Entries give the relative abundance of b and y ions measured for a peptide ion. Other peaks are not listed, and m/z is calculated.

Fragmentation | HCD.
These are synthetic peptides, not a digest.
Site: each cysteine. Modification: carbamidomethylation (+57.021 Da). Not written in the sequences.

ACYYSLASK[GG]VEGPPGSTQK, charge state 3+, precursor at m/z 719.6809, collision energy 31
147.11 9 y1
232.08 99 b2
275.17 5 y2
357.69 18 y7^2
376.22 9 y3
386.20 3 y8^2
395.14 30 b3
463.25 6 y4
520.27 10 y5
558.20 3 b4
617.33 35 y6
621.33 6 y11^2
645.23 2 b5
664.84 12 y12^2
700.36 15 y13^2
714.38 72 y7
756.90 8 y14^2
758.32 4 b6
771.40 100 y8
800.42 14 y15^2
881.95 13 y16^2
900.44 70 y9
963.48 15 y17^2
999.51 46 y10
1241.65 7 y11
1328.68 13 y12
1399.72 5 y13

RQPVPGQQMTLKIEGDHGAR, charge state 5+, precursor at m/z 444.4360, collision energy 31
175.12 5 y1
191.61 2 b3^2
220.62 3 y4^2
241.15 2 b4^2
285.17 100 b2
303.18 8 y3
306.65 2 y6^2
371.17 2 y7^2
382.22 2 b3
427.71 4 y8^2
440.24 20 y4
443.23 1 y12^3
481.29 9 b4
491.76 5 y9^2
548.30 2 y10^2
555.26 1 y5
579.96 17 y16^3
598.82 3 y11^2
612.28 9 y6
664.34 3 y12^2
728.37 3 y13^2
741.33 12 y7
820.91 7 y15^2
854.41 9 y8
982.51 3 y9

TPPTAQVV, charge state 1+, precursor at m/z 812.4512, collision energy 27
118.09 2 y1
199.11 24 b2
296.16 13 b3
345.21 5 y3
397.21 16 b4
416.25 1 y4
468.25 37 b5
596.30 60 b6
614.35 32 y6
695.37 100 b7
711.40 65 y7

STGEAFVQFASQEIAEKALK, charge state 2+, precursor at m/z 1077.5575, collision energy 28
147.11 3 y1
189.09 3 b2
260.20 8 y2
331.23 26 y3
375.15 15 b4
446.19 20 b5
459.33 28 y4
588.37 17 y5
593.26 44 b6
659.41 38 y6
692.33 34 b7
731.90 14 y13^2
772.49 8 y7
781.43 18 y14^2
820.38 18 b8
854.97 51 y15^2
890.49 25 y16^2
901.54 19 y8
947.96 5 b18^2
955.01 7 y17^2
967.45 16 b9
983.52 31 y18^2
1029.59 7 y9
1038.49 8 b10
1116.63 69 y10
1187.66 84 y11
1334.73 80 y12
1462.79 100 y13
1561.86 49 y14
1708.93 8 y15

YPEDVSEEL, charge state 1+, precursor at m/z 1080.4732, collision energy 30
261.12 19 b2
390.17 21 b3
505.19 100 b4
604.26 44 b5
691.29 14 b6
820.34 12 b7
917.41 16 y8
949.38 22 b8

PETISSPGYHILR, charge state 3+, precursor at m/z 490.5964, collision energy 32
175.12 15 y1
227.10 50 b2
269.68 24 y4^2
288.20 14 y2
328.15 25 b3
351.21 6 y5^2
379.72 6 y6^2
401.29 29 y3
428.25 100 y7^2
441.23 4 b4
471.76 23 y8^2
515.28 15 y9^2
535.25 2 b10^2
538.35 37 y4
571.82 6 y10^2
615.30 3 b6
622.34 6 y11^2
686.86 4 y12^2
701.41 12 y5
758.43 29 y6
769.37 2 b8
855.48 82 y7
942.52 25 y8
1029.55 76 y9
1142.63 5 y10

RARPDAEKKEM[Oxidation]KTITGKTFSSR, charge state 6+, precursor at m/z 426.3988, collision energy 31
175.10 2 y3^2
175.12 36 y1
192.63 10 b3^2
228.15 2 b2
248.63 5 y4^2
262.15 22 y2
298.67 63 b5^2
332.85 1 y9^3
334.19 10 b6^2
349.18 96 y3
351.54 32 b9^3
363.20 22 y6^2
391.71 25 y7^2
394.55 11 b10^3
398.71 57 b7^2
409.23 2 y11^3
442.24 100 y8^2
443.56 9 b11^3
458.25 6 y12^3
462.75 37 b8^2
486.26 44 b12^3
498.78 25 y9^2
526.80 10 b9^2
549.30 9 y10^2
591.32 9 b10^2
597.30 65 y5
610.33 4 b16^3
664.84 4 b11^2
725.39 6 y6
779.41 5 b13^2
782.42 9 y7
883.46 6 y8

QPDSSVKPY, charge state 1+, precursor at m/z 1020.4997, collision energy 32
226.12 11 b2
279.13 55 y2
341.15 24 b3
407.23 100 y3
515.21 24 b5
614.28 35 b6
742.37 29 b7
839.43 18 b8

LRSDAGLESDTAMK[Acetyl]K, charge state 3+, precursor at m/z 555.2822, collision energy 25
147.11 13 y1
300.66 3 b6^2
310.68 4 y5^2
317.22 19 y2
357.20 20 b7^2
411.70 6 y7^2
421.72 33 b8^2
448.26 33 y3
465.24 13 b9^2
472.25 4 b4
476.23 4 y8^2
519.30 47 y4
522.75 11 b10^2
543.29 26 b5
573.28 24 b11^2
600.31 92 b6
620.34 43 y5
713.39 100 b7
735.37 36 y6
822.40 90 y7
842.44 51 b8
951.45 28 y8

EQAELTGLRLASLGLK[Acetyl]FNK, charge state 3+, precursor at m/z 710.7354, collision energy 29
147.11 5 y1
258.11 20 b2
261.16 11 y2
329.15 5 b3
374.72 1 y6^2
408.22 14 y3
431.26 1 y7^2
458.19 1 b4
578.33 11 y4
644.89 8 y11^2
691.41 5 y5
701.43 4 y12^2
729.94 49 y13^2
748.44 24 y6
780.47 100 y14^2
837.01 77 y15^2
861.52 6 y7
901.53 43 y16^2
937.05 92 y17^2
948.55 14 y8
992.55 4 b18^2
1019.59 4 y9
1132.67 3 y10

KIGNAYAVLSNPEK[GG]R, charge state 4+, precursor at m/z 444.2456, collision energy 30
175.12 10 y1
242.19 2 b2
322.18 48 y4^2
324.18 2 b6^2
359.70 2 b7^2
379.20 12 y5^2
413.25 11 b4
417.26 23 y2
422.72 8 y6^2
479.26 15 y7^2
484.29 84 b5
528.79 5 y8^2
546.30 12 y3
564.31 4 y9^2
643.35 100 y4
647.35 23 b6
718.39 26 b7
757.40 28 y5
800.43 2 b14^2
817.46 11 b8
844.43 61 y6
957.51 18 y7

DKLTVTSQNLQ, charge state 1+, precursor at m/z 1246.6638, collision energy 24
374.20 2 y3
502.26 2 y4
557.33 10 b5
589.29 4 y5
658.38 14 b6
690.34 27 y6
745.41 12 b7
789.41 6 y7
873.47 25 b8
890.46 10 y8
987.51 32 b9
1003.54 4 y9
1100.59 100 b10
1131.64 15 y10

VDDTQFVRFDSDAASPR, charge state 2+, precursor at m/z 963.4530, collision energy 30
175.12 5 y1
272.17 11 y2
330.13 2 b3
359.20 6 y3
430.24 3 y4
431.18 4 b4
501.28 85 y5
559.24 4 b5
703.34 40 y7
706.30 4 b6
798.89 100 y14^2
818.36 4 y8
856.41 87 y15^2
961.47 3 b8
965.43 9 y9
1223.57 24 b10
1425.63 30 b12
1567.70 2 b14
1654.73 4 b15

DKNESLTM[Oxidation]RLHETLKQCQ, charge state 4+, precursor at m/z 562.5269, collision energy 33
147.08 100 y1
244.13 43 b2
287.63 2 b5^2
307.11 21 y2
338.68 1 y5^2
358.17 9 b3
389.20 2 y6^2
394.69 1 b7^2
435.17 6 y3
447.89 8 b11^3
487.21 5 b4
490.91 9 b12^3
520.93 2 y12^3
522.25 5 y8^2
524.59 6 b13^3
546.26 4 b9^2
558.62 2 y13^3
563.26 28 y4
574.25 7 b5
587.63 4 y14^3
602.80 4 b10^2
604.98 3 b15^3
630.65 4 y15^3
647.67 9 b16^3
668.66 16 y16^3
671.33 9 b11^2
676.34 10 y5
730.36 5 y11^2
777.39 12 y6
780.88 7 y12^2
786.38 4 b13^2
837.43 3 y13^2
842.92 3 b14^2
880.94 4 y14^2
906.43 4 y7